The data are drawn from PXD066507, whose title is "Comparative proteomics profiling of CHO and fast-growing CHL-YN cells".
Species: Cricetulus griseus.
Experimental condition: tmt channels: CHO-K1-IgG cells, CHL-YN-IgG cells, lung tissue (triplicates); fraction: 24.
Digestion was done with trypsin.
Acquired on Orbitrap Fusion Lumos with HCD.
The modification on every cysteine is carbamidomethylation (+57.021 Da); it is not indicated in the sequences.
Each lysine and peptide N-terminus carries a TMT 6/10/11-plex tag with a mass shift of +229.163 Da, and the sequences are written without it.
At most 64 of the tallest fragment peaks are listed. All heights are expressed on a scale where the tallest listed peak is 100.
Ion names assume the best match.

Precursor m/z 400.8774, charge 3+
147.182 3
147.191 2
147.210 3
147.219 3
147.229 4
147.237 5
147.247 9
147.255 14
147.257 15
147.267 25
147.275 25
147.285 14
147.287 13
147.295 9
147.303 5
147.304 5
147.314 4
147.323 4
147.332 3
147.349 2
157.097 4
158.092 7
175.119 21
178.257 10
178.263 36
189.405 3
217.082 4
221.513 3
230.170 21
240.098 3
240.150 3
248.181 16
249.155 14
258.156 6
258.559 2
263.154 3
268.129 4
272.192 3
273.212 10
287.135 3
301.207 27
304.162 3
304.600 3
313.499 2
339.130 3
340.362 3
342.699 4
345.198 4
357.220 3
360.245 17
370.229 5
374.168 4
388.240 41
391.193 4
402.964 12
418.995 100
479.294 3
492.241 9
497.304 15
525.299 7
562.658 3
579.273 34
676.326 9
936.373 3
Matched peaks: y1 (175.119) | y2 (304.162) | y3 (391.193) | y4 (492.241) | y5 (579.273) | y6 (676.326) | b1 (301.207) | b2 (388.240) | b3 (525.299) | b3^2+ (263.154) | y1-NH3 (158.092) | y2-NH3 (287.135) | y3-NH3 (374.168) | b2-H2O (370.229) | a1 (273.212) | a2 (360.245) | a3 (497.304) | cleaved tag (230.170)
Putative peptide: ASHPSTSER [99%]
Modifications: only the fixed ones
Precursor mass error: +0.5 ppm
Explained intensity: 37%
Bonds covered: 8 of 8